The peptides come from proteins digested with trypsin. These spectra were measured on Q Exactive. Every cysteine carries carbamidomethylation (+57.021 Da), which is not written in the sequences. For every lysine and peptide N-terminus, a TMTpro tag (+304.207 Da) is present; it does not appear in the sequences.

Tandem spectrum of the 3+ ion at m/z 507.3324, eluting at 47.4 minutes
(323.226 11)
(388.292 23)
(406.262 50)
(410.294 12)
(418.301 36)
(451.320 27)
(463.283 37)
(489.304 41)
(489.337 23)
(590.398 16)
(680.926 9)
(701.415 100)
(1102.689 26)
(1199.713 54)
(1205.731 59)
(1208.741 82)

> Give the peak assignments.
  701.415 b4
  418.301 b1
  451.320 y1
  1102.689 y7
  489.337 b2
  590.398 y2-NH3
  410.294 y4 2+

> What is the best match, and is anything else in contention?
IAPDVLRK
Confidence: probable